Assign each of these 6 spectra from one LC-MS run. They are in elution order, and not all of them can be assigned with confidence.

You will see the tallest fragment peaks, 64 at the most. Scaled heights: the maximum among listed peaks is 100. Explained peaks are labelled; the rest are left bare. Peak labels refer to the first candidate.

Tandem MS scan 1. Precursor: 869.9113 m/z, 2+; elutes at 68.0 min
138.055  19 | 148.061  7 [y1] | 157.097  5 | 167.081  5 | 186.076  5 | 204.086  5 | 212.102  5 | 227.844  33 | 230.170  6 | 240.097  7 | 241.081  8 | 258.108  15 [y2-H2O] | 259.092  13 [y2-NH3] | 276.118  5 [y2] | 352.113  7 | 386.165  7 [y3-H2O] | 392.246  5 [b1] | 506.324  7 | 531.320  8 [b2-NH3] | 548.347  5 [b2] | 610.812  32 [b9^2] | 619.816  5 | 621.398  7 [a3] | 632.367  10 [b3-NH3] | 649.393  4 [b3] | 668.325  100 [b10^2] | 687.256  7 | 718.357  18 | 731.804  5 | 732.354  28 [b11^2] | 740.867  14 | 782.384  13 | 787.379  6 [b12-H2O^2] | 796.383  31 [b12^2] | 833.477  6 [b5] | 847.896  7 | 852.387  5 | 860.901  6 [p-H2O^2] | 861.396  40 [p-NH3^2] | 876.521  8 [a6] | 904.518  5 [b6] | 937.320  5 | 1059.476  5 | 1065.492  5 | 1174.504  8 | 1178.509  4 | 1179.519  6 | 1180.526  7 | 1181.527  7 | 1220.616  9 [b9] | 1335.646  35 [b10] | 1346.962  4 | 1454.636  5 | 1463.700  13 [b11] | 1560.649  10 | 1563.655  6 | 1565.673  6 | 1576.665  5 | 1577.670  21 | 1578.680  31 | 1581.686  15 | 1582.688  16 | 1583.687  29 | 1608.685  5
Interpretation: (+304.21)-SRTPSASNDDQQE (secure, 99%)
Mods: a TMTpro tag on the N-terminus; Monoisotopic mass: 1737.8090 Da; Backbone bonds with an ion: 9 of 12; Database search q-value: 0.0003; Observed mass: 1737.808 Da; Order taken from the database: P4-S5, S7-D9

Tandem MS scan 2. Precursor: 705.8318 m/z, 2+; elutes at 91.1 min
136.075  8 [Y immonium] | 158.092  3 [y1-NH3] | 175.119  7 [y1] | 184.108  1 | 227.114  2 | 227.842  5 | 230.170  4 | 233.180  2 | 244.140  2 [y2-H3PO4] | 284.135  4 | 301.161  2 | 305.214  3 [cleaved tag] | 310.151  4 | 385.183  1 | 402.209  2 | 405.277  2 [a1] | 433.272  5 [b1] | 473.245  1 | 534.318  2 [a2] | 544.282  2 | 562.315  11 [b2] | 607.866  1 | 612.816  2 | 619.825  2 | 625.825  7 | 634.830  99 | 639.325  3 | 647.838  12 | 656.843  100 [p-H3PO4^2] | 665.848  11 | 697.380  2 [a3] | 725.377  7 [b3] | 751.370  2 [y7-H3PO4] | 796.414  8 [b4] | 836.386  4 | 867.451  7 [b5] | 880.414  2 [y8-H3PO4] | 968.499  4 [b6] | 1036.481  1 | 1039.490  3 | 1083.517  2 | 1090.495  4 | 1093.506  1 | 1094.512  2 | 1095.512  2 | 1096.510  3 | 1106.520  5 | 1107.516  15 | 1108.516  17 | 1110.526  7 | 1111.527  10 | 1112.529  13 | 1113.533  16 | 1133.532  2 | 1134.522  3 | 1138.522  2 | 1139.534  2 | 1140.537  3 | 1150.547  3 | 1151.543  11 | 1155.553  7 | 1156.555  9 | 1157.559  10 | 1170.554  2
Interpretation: (+304.21)-QEYAATTS(+79.97)R (probable, 90%); else (+304.21)-QEYAATT(+79.97)SR (outside chance, 5%)
Positional isomers that this scan does not fully resolve.
Mods: a TMTpro tag on the N-terminus and phosphorylation on S8; Monoisotopic mass: 1409.6513 Da; Backbone bonds with an ion: 7 of 8; Observed mass: 1409.649 Da; Order taken from the database: T7-S8

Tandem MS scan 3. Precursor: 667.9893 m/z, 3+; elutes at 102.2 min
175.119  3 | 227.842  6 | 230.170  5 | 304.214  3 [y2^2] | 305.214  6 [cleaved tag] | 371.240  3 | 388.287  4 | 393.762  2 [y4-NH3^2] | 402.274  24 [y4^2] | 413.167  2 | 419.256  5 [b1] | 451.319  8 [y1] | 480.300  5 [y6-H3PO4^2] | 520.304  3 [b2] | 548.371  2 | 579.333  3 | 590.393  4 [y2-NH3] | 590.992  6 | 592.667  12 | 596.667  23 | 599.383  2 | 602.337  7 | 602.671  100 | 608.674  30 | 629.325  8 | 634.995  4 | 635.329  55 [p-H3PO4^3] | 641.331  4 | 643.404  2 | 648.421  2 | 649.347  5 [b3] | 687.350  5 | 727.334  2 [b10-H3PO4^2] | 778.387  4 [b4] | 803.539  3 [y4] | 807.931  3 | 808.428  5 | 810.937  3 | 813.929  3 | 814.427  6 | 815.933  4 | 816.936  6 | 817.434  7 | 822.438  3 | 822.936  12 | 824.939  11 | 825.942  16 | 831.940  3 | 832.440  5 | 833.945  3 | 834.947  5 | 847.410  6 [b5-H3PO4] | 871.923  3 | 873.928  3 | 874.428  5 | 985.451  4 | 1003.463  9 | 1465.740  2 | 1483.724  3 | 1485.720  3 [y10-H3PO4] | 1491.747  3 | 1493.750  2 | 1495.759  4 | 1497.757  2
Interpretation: (+304.21)-NTEES(+79.97)SS(+79.97)PVRK(+304.21) (favoured, 80%); else (+304.21)-NTEES(+79.97)S(+79.97)SPVRK(+304.21) (outside chance, 20%)
Positional isomers that this scan does not fully resolve.
Observed mass: 2000.946 Da

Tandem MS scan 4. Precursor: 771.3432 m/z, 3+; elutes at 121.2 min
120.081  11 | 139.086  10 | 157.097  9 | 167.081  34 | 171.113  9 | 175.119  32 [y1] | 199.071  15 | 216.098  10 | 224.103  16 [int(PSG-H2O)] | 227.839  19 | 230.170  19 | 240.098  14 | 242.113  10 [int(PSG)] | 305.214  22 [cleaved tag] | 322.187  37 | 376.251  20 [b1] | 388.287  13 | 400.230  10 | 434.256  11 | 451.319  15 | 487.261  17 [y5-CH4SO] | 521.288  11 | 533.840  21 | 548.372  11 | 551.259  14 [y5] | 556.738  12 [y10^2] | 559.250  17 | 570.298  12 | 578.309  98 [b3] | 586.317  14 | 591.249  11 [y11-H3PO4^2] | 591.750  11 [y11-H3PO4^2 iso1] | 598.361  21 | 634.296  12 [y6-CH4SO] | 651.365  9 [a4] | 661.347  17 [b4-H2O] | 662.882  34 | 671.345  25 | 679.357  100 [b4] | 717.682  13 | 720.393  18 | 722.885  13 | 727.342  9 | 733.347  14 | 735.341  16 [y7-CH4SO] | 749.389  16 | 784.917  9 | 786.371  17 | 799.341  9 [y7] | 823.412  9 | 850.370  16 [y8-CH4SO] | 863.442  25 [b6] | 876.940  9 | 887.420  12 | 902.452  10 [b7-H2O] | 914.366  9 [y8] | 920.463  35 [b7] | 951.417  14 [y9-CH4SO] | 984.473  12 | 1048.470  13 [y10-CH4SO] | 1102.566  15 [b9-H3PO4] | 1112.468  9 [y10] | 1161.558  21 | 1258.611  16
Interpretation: (+304.21)-ASDTPSGLS(+79.97)PTDTM(+15.99)GTAM(+15.99)R (secure, 99%)
Mods: a TMTpro tag on the N-terminus, phosphorylation on S9, oxidation on M14 and oxidation on M18; Monoisotopic mass: 2311.0034 Da; Backbone bonds with an ion: 10 of 18; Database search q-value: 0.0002; Observed mass: 2311.008 Da; Order taken from the database: S2-D3, P5-S6, L8-S9, P10-T11, T13-M14, G15-M18

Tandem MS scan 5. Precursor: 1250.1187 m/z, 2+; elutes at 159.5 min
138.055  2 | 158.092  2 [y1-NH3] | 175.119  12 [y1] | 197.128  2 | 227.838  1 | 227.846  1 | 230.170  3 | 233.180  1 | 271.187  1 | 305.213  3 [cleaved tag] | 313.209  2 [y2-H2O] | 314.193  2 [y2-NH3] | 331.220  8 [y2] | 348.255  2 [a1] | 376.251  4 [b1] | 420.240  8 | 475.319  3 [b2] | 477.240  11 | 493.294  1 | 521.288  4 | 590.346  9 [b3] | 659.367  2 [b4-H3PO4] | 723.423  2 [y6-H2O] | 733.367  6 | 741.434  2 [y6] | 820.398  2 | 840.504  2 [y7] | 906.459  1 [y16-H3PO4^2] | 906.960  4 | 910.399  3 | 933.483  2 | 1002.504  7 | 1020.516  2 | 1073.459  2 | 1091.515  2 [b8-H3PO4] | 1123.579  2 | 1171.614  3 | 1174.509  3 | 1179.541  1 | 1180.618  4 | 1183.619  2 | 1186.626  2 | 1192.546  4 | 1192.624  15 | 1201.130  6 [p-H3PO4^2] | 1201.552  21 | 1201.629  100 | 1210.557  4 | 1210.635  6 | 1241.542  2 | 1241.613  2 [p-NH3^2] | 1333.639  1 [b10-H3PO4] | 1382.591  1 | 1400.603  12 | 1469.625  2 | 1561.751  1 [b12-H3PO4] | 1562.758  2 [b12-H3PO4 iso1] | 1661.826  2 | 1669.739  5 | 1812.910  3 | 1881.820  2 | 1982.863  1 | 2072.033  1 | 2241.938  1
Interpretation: (+304.21)-AVDS(+79.97)SSEEIEVEVPVVDRR (uncertain, 50%); else (+304.21)-AVDSS(+79.97)SEEIEVEVPVVDRR (outside chance, 25%); else (+304.21)-AVDSSS(+79.97)EEIEVEVPVVDRR (outside chance, 25%)
Positional isomers that this scan does not fully resolve.
Observed mass: 2498.223 Da

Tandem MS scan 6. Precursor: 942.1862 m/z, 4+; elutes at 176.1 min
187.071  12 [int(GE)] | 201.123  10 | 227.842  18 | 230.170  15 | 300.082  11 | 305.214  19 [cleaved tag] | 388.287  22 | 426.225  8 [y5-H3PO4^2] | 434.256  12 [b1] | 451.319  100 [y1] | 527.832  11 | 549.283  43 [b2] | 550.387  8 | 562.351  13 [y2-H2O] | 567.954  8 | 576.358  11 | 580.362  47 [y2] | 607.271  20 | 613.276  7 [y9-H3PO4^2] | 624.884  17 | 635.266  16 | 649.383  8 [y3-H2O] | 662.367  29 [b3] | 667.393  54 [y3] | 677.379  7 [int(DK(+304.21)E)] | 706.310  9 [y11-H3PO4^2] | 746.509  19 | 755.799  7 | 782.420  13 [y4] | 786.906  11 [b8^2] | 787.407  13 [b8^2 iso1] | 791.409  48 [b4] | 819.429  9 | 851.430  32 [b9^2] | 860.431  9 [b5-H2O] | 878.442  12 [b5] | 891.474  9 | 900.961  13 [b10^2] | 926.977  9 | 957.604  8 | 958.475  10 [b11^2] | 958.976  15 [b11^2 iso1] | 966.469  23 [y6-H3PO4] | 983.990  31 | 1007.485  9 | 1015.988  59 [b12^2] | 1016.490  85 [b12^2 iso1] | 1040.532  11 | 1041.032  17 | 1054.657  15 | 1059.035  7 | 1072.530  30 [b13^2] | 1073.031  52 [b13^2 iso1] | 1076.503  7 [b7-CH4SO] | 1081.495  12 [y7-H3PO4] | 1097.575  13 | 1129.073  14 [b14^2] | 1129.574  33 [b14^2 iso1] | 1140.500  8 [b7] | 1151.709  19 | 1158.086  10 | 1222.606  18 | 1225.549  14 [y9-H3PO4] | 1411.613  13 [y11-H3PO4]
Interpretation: (+304.21)-EDLESM(+15.99)DK(+304.21)EVDDILGEGSDDS(+79.97)DSEK(+304.21) (secure, 98%)
Mods: a TMTpro tag on the N-terminus, oxidation on M6, a TMTpro tag on K8, phosphorylation on S21 and a TMTpro tag on K25; Monoisotopic mass: 3764.7169 Da; Backbone bonds with an ion: 17 of 24; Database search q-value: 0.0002; Observed mass: 3764.716 Da; Order taken from the database: M6-D7, G15-S21

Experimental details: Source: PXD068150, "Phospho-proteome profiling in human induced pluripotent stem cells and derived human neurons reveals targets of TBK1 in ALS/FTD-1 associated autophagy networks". Organism: Homo sapiens. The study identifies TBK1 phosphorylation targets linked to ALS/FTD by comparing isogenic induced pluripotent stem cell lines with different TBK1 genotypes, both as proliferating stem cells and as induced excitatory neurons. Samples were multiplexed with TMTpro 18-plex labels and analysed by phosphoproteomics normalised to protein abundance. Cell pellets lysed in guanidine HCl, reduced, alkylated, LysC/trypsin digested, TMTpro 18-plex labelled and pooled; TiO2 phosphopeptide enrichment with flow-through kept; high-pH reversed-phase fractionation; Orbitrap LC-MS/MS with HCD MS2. Peptides were generated by digestion with trypsin. Spectra were acquired by HCD fragmentation.